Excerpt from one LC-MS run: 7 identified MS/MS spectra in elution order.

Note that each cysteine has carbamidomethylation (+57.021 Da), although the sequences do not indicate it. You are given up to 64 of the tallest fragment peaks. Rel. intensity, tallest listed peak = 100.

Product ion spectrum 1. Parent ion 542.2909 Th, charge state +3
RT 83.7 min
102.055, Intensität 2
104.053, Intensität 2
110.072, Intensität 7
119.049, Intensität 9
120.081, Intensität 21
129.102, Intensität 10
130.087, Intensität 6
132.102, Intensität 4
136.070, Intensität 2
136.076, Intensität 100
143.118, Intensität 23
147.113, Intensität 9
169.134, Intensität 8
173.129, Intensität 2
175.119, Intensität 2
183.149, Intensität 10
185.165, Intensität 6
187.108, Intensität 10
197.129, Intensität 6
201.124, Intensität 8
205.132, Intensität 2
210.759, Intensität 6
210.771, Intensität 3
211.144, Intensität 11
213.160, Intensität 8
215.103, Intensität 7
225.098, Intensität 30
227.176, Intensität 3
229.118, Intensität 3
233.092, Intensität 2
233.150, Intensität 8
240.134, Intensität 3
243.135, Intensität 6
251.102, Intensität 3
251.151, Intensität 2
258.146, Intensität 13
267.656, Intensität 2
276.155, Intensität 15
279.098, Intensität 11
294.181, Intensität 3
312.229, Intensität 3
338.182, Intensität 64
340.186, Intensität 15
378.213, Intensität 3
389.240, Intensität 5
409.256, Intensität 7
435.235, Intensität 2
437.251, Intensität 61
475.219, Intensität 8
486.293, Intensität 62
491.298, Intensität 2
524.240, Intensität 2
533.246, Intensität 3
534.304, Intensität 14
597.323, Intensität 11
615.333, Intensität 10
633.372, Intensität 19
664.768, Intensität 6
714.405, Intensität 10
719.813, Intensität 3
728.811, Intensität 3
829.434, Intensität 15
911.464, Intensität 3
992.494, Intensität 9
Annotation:
147.113: y1 +K
276.155: y2 +E
389.240: y3 +L
486.293: y4 +P
615.333: y5 +E
714.405: y6 +V
829.434: y7 +D
992.494: y8 +Y
225.098: b2 +SH
338.182: b3 +L
437.251: b4 +V
534.304: b5 +P
267.656: b5(2+)
633.372: b6 +V
911.464: b8 +YD
129.102: y1-H2O
130.087: y1-NH3
258.146: y2-H2O
597.323: y5-H2O
409.256: a4
169.134: VP-CO internal
183.149: PL-CO internal
185.165: LV-CO internal
187.108: DV-CO internal
197.129: VP internal
201.124: VE-CO internal
211.144: PL internal
213.160: LV internal
215.103: DV internal
229.118: VE internal
243.135: LE internal
251.102: YD-CO internal
251.151: HL internal
279.098: YD internal
340.186: EPL internal
475.219: PVYD internal
102.055: imm. E
110.072: imm. H
136.076: imm. Y
Match: SHLVPVYDVEPLEK (confidence 0.99)
PTMs: none
Calculated mass: 1623.8508 Da
Share of listed intensity explained: 83%
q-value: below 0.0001
From protein: Pre-mRNA-processing-splicing factor 8 (PRPF8, Q6P2Q9)
Cleavage: one end was not made by the enzyme

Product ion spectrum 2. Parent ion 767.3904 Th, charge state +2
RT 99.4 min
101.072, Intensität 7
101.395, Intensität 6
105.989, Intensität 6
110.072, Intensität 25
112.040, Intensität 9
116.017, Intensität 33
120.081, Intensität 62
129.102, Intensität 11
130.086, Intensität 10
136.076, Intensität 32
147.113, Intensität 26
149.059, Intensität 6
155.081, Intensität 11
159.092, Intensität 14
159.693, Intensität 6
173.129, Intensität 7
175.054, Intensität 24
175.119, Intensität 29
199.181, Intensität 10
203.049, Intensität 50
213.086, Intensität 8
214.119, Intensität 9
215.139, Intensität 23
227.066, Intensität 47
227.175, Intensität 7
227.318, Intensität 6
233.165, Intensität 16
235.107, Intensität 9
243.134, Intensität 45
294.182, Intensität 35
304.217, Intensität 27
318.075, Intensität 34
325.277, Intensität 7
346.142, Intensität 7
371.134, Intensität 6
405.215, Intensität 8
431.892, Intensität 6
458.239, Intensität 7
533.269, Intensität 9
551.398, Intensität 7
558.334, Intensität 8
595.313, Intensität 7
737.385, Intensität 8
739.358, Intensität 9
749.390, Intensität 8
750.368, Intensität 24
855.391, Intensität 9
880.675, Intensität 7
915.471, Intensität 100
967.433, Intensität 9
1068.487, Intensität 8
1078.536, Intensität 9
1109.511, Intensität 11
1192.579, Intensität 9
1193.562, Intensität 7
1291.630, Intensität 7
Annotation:
175.119: y1 +R
558.334: y5
915.471: y8 +PME
458.239: y8(2+)
1078.536: y9 +Y
1192.579: y10 +N
243.134: b2 +LE
215.139: a2
136.076: imm. Y
Match: LEVNYPMENGIVR (confidence 0.99)
PTMs: none
Calculated mass: 1532.7657 Da
Share of listed intensity explained: 28%
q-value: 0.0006
From protein: Actin-related protein 2 (ACTR2, P61160)
Cleavage: one end was not made by the enzyme

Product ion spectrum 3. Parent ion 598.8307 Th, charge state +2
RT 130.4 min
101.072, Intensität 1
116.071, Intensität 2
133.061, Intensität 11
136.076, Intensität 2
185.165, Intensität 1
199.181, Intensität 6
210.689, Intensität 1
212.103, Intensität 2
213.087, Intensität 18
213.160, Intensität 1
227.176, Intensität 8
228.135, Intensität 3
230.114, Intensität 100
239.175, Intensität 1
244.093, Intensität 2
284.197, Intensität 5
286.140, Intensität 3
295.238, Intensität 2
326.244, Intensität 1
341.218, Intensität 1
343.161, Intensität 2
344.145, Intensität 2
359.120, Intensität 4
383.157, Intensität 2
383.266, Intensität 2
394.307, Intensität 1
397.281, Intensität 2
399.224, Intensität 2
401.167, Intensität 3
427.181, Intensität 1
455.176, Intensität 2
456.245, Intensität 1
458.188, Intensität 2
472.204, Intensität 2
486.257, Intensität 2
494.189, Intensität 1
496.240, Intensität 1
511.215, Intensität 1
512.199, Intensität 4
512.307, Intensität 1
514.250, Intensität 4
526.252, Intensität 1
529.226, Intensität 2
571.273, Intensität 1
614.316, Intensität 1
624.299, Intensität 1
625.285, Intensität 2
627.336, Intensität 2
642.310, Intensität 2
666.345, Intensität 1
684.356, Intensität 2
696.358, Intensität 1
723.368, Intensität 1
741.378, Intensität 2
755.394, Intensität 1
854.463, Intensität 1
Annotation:
133.061: y1 +N
230.114: y2 +P
227.176: b2 +IL
326.244: b3 +V
684.356: b6 +QDD
854.463: b8 +LG
212.103: y2-H2O
213.087: y2-NH3
666.345: b6-H2O
199.181: a2
185.165: LV-CO internal
213.160: LV internal
228.135: VQ internal
244.093: QD internal
284.197: LGL internal
286.140: DLG internal
341.218: LVQ internal
343.161: VQD internal
344.145: DDL internal
359.120: QDD internal
399.224: DLGL internal
401.167: DDLG internal
456.245: LVQD internal
458.188: VQDD internal
472.204: QDDL internal
101.072: imm. Q
Match: ILVQDDLGLPN (confidence 0.99)
PTMs: none
Calculated mass: 1195.6449 Da
Share of listed intensity explained: 79%
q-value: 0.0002
From protein: Nidogen-1 (NID1, P14543)
Cleavage: one end was not made by the enzyme

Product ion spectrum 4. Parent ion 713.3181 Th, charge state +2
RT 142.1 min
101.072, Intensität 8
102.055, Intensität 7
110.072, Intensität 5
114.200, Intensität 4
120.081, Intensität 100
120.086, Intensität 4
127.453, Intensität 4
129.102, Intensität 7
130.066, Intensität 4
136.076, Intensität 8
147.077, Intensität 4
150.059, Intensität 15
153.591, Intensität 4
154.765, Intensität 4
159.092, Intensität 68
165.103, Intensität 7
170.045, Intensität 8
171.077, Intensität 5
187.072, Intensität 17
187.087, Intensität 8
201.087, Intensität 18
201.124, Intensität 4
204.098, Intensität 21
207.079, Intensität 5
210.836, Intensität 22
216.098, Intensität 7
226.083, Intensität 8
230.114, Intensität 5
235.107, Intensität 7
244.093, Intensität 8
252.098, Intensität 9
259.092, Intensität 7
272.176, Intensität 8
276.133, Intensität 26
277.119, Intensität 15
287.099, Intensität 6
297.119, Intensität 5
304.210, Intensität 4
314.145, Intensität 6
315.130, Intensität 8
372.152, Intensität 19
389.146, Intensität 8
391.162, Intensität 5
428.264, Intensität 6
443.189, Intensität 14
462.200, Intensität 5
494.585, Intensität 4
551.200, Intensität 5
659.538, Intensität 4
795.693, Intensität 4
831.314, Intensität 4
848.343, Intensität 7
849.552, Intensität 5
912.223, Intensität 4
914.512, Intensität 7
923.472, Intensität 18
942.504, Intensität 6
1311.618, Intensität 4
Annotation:
204.098: y2 +NA
244.093: b2 +NE
372.152: b3 +Q
443.189: b4 +A
848.343: b7 +FEE
187.072: y2-NH3
314.145: y3-H2O
315.130: y3-NH3
462.200: y4-NH3
226.083: b2-H2O
831.314: b7-NH3
216.098: a2
101.072: imm. Q
102.055: imm. E
120.081: imm. F
Match: NEQAFEEVFQNA (confidence 0.85); or none of these (confidence 0.15)
PTMs: none
Calculated mass: 1424.6208 Da
Share of listed intensity explained: 39%
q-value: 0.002
From protein: Replication protein A 70 kDa DNA-binding subunit (RPA1, P27694)
Cleavage: one end was not made by the enzyme

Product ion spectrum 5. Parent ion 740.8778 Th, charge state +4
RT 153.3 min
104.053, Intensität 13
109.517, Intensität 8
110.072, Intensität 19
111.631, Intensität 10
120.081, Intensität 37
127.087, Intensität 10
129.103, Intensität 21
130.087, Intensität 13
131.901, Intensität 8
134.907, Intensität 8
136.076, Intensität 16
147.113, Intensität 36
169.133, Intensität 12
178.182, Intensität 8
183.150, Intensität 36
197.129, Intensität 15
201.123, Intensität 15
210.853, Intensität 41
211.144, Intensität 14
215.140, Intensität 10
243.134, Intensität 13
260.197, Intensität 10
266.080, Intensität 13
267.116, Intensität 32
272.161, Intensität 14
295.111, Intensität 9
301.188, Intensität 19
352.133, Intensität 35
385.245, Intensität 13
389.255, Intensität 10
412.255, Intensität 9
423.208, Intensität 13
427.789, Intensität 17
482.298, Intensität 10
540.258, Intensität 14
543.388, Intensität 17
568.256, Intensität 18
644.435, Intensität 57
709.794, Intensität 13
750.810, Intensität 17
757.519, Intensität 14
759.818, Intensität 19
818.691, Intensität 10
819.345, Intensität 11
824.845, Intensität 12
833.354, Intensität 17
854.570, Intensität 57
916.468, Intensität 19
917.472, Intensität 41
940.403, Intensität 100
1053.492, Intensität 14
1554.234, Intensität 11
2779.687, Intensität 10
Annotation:
147.113: y1 +K
260.197: y2 +L
543.388: y5 +GII
644.435: y6 +T
757.519: y7 +L
854.570: y8 +P
427.789: y8(2+)
243.134: b2 +IE
568.256: b5 +GMH
759.818: b13(2+)
833.354: b14(2+) +F
940.403: b16(2+) +VD
129.103: y1-H2O
130.087: y1-NH3
750.810: b13-H2O(2+)
824.845: b14-NH3(2+)
215.140: a2
272.161: a3
540.258: a5
183.150: PL-CO internal
211.144: PL internal
385.245: LTGI internal
482.298: PLTGI internal
104.053: imm. M
110.072: imm. H
120.081: imm. F
Match: IEGMHPNQEDHETFVDINPLTGIILK (confidence 0.90)
PTMs: none
Calculated mass: 2959.4750 Da
Share of listed intensity explained: 60%
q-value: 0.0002
From protein: Lysosome membrane protein 2 (SCARB2, Q14108)
Cleavage: one end was not made by the enzyme

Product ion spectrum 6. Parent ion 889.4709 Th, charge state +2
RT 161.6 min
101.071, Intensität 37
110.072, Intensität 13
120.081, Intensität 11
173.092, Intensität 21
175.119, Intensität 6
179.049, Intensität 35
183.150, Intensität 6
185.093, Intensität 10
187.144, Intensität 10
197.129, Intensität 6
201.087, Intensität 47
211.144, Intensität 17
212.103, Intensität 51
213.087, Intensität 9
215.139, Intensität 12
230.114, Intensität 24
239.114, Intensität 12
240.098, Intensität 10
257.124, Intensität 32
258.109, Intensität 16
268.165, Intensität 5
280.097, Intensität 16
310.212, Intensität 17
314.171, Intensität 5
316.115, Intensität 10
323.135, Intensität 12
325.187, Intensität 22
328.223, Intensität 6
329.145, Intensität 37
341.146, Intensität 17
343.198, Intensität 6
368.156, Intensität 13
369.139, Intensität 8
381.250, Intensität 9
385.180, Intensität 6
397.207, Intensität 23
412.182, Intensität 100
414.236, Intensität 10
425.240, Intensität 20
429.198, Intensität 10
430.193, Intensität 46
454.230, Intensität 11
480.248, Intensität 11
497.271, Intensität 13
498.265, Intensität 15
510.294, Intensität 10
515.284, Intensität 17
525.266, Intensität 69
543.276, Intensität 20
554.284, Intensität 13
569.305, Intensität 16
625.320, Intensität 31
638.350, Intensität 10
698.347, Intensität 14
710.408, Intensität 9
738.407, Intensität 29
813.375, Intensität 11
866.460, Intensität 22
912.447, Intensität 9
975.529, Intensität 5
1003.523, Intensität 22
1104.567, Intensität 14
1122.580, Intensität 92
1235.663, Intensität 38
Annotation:
257.124: y2 +HT
385.180: y3 +Q
498.265: y4 +L
569.305: y5 +A
698.347: y6 +E
813.375: y7 +D
912.447: y8 +V
1122.580: y10 +PL
1235.663: y11 +L
201.087: b2 +AE
329.145: b3 +Q
430.193: b4 +T
543.276: b5 +I
239.114: y2-H2O
368.156: y3-NH3
1104.567: y10-H2O
412.182: b4-H2O
525.266: b5-H2O
638.350: b6-H2O
173.092: a2
515.284: a5
183.150: LP-CO internal
187.144: TI-CO internal
197.129: TI-H2O internal
211.144: LP internal
212.103: QT-H2O internal
215.139: TI internal
230.114: QT internal
240.098: EQ-H2O internal
258.109: EQ internal
310.212: PLV internal
314.171: EAL internal
316.115: DEA internal
325.187: QTI-H2O internal
328.223: TIL internal
343.198: QTI internal
425.240: PLVD internal
429.198: DEAL internal
554.284: PLVDE internal
625.320: PLVDEA internal
101.071: imm. Q
110.072: imm. H
Match: AEQTILPLVDEALQHT (confidence 0.99)
PTMs: none
Calculated mass: 1776.9258 Da
Share of listed intensity explained: 76%
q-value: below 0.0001
From protein: Laminin subunit alpha-2 (LAMA2, P24043)
Cleavage: one end was not made by the enzyme

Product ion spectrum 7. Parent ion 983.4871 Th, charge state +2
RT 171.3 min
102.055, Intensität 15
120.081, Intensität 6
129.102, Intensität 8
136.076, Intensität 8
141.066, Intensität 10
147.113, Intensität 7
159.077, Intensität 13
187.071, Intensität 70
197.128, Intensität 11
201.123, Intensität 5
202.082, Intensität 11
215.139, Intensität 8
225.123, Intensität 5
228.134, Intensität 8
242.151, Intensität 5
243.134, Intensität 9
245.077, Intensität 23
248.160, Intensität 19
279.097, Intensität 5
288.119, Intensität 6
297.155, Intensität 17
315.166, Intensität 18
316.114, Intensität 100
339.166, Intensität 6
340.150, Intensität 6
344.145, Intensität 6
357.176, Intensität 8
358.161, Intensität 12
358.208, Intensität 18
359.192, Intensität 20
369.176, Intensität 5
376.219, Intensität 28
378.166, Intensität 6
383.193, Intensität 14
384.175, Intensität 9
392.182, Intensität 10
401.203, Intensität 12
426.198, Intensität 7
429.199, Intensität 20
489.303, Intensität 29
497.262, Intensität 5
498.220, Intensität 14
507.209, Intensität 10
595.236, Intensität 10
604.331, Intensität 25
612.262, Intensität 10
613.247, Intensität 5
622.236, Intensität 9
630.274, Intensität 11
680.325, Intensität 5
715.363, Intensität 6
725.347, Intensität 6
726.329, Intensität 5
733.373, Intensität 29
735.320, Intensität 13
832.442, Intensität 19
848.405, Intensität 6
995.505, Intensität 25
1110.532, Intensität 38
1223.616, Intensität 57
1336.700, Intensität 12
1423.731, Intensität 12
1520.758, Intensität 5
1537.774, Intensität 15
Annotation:
147.113: y1 +K
248.160: y2 +T
376.219: y3 +Q
489.303: y4 +I
604.331: y5 +D
733.373: y6 +E
832.442: y7 +V
995.505: y8 +Y
1110.532: y9 +D
1223.616: y10 +I
1336.700: y11 +I
1423.731: y12 +S
1537.774: y13 +N
187.071: b2 +AD
316.114: b3 +E
429.199: b4 +I
630.274: b6 +NS
129.102: y1-H2O
358.208: y3-H2O
359.192: y3-NH3
715.363: y6-H2O
1520.758: y13-NH3
612.262: b6-H2O
613.247: b6-NH3
725.347: b7-H2O
726.329: b7-NH3
159.077: a2
288.119: a3
401.203: a4
201.123: SI internal
202.082: NS internal
215.139: EI-CO internal
225.123: EI-H2O internal
228.134: IN internal
242.151: IQ internal
243.134: EI internal
245.077: DE internal
279.097: DY internal
297.155: INS-H2O internal
315.166: INS internal
339.166: EIN-H2O internal
340.150: DEI-H2O internal
344.145: VED internal
357.176: EIN internal
358.161: DEI internal
378.166: DYV internal
392.182: IDY internal
507.209: DYVE internal
102.055: imm. E
136.076: imm. Y
Match: ADEINSIIDYVEDIQTK (confidence 0.99)
PTMs: none
Calculated mass: 1964.9579 Da
Share of listed intensity explained: 87%
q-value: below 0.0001
From protein: Laminin subunit alpha-2 (LAMA2, P24043)
Cleavage: one end was not made by the enzyme

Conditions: In terms of species, the sample is from Homo sapiens. Sample details: material: brain microvessels; extract: tryptic peptides (FASP). For digestion, trypsin was used. Setup: Q Exactive HF, HCD.